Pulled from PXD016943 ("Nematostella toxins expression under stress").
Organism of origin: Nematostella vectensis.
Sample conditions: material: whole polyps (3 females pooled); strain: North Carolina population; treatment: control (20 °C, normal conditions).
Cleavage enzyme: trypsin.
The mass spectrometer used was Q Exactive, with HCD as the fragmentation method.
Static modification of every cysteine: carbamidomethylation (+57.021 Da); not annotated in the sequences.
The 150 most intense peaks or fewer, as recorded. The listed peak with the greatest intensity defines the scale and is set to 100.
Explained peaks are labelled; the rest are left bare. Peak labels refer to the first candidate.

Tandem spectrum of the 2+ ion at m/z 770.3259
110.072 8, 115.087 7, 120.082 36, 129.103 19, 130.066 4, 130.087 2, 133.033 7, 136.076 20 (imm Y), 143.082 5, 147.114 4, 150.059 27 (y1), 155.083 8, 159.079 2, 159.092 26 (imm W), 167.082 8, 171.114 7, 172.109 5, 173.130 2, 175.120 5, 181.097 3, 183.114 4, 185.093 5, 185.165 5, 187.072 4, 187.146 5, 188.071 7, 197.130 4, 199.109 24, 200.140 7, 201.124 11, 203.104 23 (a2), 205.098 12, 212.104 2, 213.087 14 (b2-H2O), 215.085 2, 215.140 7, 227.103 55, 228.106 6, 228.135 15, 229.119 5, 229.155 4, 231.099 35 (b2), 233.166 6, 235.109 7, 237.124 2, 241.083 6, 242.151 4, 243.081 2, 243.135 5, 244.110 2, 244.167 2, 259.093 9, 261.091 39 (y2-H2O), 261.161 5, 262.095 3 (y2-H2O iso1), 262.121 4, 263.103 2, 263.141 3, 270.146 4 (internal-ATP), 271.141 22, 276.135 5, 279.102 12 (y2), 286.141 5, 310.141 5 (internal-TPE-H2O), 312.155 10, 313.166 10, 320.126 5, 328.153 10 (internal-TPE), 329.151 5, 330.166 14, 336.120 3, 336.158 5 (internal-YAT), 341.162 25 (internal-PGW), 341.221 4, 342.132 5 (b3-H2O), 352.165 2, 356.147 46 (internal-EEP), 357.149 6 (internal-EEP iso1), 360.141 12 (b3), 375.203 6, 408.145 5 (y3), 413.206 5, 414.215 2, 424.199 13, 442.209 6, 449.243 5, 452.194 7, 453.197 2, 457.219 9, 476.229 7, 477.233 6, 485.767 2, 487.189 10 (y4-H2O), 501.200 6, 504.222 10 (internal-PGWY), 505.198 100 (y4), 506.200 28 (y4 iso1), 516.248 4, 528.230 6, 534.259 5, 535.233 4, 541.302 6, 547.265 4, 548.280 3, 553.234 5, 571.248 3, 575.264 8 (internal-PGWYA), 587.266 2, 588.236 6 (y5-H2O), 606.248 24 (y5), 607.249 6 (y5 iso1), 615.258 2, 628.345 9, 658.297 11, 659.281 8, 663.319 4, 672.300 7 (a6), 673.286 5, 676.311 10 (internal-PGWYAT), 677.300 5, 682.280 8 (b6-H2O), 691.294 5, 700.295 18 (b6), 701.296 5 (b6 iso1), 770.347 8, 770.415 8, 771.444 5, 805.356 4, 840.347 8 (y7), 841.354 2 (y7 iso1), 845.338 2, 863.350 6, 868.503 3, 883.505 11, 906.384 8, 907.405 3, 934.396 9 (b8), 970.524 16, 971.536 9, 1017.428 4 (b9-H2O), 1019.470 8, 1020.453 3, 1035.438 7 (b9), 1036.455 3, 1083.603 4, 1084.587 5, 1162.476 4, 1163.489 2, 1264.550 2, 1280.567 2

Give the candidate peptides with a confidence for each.
TEEPGWYATPEEM
Estimated confidence: 0.99